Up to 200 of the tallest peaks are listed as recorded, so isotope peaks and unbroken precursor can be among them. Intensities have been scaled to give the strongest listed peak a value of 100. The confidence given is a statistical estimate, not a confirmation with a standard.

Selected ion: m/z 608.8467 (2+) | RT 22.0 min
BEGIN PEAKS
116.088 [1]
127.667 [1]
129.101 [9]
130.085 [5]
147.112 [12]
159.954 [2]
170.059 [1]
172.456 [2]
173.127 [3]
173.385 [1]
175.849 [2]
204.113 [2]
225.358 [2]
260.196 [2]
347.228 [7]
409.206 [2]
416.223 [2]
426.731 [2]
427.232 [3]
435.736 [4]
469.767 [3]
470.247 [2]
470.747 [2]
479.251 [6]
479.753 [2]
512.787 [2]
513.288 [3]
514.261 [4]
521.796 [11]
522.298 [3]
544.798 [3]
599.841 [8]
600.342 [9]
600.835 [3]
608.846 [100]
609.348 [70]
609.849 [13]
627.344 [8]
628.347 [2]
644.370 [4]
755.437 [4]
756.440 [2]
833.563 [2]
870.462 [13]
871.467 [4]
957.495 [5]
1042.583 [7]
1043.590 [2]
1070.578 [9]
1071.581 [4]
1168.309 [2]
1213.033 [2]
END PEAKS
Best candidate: RVEEIKDSIK
Assignment confidence: secure, 99%
PTMs: none; Molecular formula: C52H93N15O18; Theoretical neutral mass: 1215.6823 Da; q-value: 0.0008; From protein: MscS Mechanosensitive ion channel (Fjoh_3200, A5FF02)
Annotation:
m/z 147.112: y1
m/z 260.196: y2
m/z 347.228: y3
m/z 514.261: b4
m/z 627.344: b5
m/z 755.437: b6
m/z 870.462: b7
m/z 435.736: b7²⁺
m/z 957.495: b8
m/z 479.251: b8²⁺
m/z 1070.578: b9
m/z 129.101: y1-H2O
m/z 130.085: y1-NH3
m/z 426.731: b7-H2O²⁺
m/z 470.247: b8-H2O²⁺
m/z 1042.583: a9
m/z 599.841: p-H2O²⁺
m/z 608.846: p²⁺
m/z 427.232: b7-H2O²⁺ M+1
m/z 470.747: b8-H2O²⁺ M+1
m/z 479.753: b8²⁺ M+1
m/z 600.342: p-H2O²⁺ M+1
m/z 609.348: p²⁺ M+1
m/z 609.849: p²⁺ M+2
m/z 628.347: b5 M+1
m/z 756.440: b6 M+1
m/z 871.467: b7 M+1
m/z 1043.590: a9 M+1
m/z 1071.581: b9 M+1

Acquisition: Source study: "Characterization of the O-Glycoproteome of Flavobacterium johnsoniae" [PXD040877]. The specimen is from Flavobacterium johnsoniae UW101. Sample conditions: strain: UW101; extract: SDS-PAGE gel bands, trypsin digest. Enzyme: trypsin. The peptides were measured on Orbitrap Fusion Lumos.